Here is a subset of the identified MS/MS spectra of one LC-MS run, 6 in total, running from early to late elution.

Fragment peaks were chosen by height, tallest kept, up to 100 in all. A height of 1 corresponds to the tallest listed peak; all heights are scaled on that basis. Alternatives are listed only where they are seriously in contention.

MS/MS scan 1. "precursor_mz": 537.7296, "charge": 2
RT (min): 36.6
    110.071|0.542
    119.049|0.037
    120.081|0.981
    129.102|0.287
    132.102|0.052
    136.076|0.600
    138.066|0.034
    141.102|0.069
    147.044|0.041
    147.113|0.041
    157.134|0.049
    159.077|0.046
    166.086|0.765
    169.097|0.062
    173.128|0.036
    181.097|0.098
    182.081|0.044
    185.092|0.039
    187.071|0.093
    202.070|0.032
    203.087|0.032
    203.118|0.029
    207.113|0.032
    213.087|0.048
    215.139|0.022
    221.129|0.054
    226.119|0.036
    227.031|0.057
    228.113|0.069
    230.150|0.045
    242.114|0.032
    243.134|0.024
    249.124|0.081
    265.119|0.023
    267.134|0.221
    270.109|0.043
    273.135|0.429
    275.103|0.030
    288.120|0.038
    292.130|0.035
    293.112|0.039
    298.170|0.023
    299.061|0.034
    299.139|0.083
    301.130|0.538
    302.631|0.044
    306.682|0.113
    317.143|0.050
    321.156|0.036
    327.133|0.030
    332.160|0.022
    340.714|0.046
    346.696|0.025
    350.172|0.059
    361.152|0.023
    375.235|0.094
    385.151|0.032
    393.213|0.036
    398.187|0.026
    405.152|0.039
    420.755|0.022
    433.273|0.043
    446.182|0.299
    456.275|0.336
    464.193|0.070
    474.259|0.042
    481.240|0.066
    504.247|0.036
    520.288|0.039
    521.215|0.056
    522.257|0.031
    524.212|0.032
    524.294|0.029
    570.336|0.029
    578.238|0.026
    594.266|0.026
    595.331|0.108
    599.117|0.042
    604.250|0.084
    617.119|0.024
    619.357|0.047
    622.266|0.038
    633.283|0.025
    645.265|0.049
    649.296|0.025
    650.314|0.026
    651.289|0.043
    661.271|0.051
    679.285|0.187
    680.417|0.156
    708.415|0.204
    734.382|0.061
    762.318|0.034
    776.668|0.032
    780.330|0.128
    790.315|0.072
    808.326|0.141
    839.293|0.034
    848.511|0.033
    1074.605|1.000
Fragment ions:
ion	m/z
immonium H	110.071
immonium F	120.081
immonium Y	136.076
int. GT	159.077
y1	166.086
int. GE	187.071
y2-H2O	249.124
y2	267.134
int. TGE-H2O	270.109
a2	273.135
int. TGE	288.120
int. YY-CO	299.139
b2	301.130
b5-H2O++	302.631
int. YY	327.133
b3-H2O	446.182
b3	464.193
b4	521.215
a5	594.266
b5-H2O	604.250
b5	622.266
a6	651.289
b6-H2O	661.271
b6	679.285
a7	780.330
b7-H2O	790.315
b7	808.326
Top hit: HYYGTGETF [near certain]

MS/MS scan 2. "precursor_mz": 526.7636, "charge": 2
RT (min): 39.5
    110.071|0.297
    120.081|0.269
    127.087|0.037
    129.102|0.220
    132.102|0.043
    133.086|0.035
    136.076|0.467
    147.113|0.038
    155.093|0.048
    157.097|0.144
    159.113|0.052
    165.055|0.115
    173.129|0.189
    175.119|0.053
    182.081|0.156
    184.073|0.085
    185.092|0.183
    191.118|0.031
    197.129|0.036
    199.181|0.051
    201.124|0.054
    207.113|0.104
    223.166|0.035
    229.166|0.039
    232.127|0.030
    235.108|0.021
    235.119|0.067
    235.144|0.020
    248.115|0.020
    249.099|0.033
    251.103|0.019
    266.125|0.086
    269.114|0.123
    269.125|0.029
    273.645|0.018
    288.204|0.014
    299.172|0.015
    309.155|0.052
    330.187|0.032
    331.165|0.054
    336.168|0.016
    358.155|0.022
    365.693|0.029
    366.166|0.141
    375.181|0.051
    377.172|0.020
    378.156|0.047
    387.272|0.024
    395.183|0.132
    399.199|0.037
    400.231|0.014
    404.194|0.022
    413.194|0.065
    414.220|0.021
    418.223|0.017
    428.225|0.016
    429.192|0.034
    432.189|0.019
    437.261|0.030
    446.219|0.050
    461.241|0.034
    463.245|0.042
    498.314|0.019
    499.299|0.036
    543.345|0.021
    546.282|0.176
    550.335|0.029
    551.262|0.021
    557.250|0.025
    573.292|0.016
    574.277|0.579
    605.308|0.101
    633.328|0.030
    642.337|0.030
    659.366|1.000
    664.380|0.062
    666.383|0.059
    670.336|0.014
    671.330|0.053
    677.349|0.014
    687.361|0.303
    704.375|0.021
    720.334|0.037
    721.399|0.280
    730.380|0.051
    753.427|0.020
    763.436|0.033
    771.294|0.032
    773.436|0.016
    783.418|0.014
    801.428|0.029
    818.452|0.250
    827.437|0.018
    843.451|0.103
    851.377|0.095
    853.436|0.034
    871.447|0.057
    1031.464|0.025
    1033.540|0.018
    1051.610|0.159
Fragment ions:
ion	m/z
immonium Y	136.076
y1	182.081
y2-H2O	251.103
y2	269.114
b3-NH3	358.155
y3	366.166
b3	375.181
a4	418.223
b4-NH3	429.192
b4	446.219
y4-H2O	461.241
a5	546.282
b5-NH3	557.250
b5	574.277
a6	659.366
b6-NH3	670.336
b6	687.361
a8	843.451
b8-H2O	853.436
b8	871.447
Top hit: SMRAQIPSY [near certain]

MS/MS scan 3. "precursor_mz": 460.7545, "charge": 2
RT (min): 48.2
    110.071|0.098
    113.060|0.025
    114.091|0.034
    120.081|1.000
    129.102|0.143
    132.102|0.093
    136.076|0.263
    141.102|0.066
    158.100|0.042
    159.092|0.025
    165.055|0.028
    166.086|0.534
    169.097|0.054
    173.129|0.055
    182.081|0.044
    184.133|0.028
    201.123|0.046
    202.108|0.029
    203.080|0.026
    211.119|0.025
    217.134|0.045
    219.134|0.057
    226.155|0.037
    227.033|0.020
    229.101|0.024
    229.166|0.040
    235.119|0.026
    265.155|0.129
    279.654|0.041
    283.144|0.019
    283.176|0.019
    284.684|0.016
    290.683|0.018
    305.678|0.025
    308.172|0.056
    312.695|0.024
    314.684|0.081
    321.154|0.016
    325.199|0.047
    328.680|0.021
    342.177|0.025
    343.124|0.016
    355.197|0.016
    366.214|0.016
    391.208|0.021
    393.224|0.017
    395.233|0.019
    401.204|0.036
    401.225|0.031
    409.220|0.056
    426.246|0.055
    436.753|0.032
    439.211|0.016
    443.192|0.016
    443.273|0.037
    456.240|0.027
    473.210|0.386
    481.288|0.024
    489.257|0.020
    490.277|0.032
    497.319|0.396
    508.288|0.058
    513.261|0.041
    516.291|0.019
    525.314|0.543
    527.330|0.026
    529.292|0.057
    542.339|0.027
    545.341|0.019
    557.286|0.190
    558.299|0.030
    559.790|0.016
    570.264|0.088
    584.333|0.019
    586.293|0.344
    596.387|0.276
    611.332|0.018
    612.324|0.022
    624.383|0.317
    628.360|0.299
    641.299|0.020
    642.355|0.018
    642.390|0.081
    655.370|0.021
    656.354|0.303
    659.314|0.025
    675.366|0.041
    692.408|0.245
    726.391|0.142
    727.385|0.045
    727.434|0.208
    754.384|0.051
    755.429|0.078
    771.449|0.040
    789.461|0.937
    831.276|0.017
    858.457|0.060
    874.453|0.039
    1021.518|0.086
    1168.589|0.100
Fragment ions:
ion	m/z
immonium F	120.081
y1	166.086
b2	229.101
y2	265.155
int. PAR	325.199
b6++	328.680
y7++	395.233
int. PART	426.246
b4-NH3	439.211
b4	456.240
int. PARTV	525.314
a5	529.292
b5	557.286
int. PARTVV	624.383
a6	628.360
b6	656.354
y6	692.408
b7	755.429
y7-H2O	771.449
y7	789.461
Top hit: MPARTVVF [near certain]

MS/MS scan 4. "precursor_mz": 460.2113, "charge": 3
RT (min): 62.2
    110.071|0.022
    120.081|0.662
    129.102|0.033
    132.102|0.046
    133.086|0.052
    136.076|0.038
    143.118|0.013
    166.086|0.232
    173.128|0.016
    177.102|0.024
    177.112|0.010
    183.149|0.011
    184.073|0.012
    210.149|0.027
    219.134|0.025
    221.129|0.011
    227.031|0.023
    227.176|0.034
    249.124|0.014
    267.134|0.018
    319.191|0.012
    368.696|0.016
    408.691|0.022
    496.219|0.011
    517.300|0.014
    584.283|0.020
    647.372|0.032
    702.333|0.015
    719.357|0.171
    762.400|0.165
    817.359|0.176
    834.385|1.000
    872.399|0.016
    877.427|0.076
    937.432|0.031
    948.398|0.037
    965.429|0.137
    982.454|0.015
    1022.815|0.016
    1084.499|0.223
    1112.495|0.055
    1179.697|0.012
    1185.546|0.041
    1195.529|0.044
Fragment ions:
ion	m/z
immonium F	120.081
y1	166.086
a2	177.102
y2-H2O	249.124
y2	267.134
b7-H2O++	408.691
b4	517.300
b6-NH3	702.333
b6	719.357
b7-NH3	817.359
b7	834.385
a8	937.432
b8-NH3	948.398
b8	965.429
a9	1084.499
b9	1112.495
b10-H2O	1195.529
Top hit: GFRRSDDMFTF [near certain]

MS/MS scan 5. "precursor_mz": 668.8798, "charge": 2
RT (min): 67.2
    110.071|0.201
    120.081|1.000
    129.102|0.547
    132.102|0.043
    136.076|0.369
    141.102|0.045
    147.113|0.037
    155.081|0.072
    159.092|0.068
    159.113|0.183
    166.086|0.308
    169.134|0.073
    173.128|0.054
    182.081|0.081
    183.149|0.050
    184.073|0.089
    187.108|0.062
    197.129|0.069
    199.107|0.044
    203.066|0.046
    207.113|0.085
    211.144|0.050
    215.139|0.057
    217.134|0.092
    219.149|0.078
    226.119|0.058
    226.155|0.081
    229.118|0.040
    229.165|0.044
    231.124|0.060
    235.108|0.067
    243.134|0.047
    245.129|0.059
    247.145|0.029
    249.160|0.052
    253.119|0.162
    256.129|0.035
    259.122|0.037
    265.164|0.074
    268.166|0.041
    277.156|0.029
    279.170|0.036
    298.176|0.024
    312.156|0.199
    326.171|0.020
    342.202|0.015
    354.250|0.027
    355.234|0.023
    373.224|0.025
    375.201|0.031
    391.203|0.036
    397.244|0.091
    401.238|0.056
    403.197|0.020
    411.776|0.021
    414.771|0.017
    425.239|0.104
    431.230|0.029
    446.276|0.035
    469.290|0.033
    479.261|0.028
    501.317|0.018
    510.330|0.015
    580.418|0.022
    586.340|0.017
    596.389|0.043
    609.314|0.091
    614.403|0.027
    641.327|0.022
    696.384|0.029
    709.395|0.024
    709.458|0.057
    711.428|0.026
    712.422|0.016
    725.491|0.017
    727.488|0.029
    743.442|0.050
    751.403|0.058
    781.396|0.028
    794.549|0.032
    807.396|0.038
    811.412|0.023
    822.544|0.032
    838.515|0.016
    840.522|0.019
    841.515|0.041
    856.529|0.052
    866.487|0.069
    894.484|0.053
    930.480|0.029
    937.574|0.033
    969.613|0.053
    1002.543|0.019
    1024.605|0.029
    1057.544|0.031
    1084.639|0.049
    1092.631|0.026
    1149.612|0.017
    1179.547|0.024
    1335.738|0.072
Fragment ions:
ion	m/z
immonium F	120.081
y1	166.086
a2	217.134
y2-H2O	235.108
b2	245.129
y2	253.119
int. PKK	354.250
b3	373.224
b4	501.317
int. PKKLL	580.418
b10++	586.340
b5-H2O	596.389
b5	614.403
int. PKKLLE	709.458
b6	727.488
b7-H2O	838.515
b7	856.529
b8	969.613
b9	1084.639
y9	1092.631
Top hit: FPKKLLELDSF [near certain]

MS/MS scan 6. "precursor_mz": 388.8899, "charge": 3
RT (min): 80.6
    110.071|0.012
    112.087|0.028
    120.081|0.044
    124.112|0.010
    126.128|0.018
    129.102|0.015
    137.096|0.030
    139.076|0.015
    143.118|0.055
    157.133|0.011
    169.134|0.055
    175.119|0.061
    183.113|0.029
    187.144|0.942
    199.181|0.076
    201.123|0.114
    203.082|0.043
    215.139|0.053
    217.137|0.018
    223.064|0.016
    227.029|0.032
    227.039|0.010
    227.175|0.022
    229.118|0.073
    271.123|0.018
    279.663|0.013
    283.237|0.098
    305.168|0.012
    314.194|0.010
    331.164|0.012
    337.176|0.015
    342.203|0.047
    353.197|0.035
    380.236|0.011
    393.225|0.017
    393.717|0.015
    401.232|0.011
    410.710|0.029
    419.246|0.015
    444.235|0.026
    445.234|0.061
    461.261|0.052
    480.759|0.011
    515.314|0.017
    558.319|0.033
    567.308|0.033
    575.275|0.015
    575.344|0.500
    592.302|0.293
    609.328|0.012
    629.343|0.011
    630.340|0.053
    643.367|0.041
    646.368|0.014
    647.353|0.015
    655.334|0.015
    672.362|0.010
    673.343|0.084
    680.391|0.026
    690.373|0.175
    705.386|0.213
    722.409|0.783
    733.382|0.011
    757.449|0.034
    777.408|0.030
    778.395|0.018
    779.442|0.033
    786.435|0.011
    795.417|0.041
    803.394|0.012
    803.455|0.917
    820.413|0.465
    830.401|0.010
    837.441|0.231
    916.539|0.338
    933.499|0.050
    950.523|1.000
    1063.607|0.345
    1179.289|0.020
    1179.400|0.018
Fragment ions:
ion	m/z
immonium R-NH3	112.087
immonium F	120.081
a2	187.144
int. LL-CO	199.181
int. LD-CO	201.123
b2	215.139
int. LL	227.175
int. LD	229.118
y4++	305.168
int. LLD	342.203
y5-NH3++	353.197
int. IMR	401.232
y6-NH3++	410.710
y3-NH3	461.261
y4-NH3	592.302
y4	609.328
y5-NH3	705.386
y5	722.409
y6-NH3	820.413
y6	837.441
y7-NH3	933.499
y7	950.523
y8	1063.607
Top hit: TLLDIMRRF [near certain]

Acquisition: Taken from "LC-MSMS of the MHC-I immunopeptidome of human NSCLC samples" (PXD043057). The sample is from Homo sapiens. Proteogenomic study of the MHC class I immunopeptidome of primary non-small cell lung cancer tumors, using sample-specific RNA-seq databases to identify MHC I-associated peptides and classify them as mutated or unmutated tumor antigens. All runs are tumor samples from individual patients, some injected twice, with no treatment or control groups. Sample conditions: material: lung tumor tissue; clinical group: non-small cell lung carcinoma; extract: MHC class I immunoprecipitation (W6/32), eluted peptides. No protease digestion was performed before the peptides were measured. Run on orbitrap.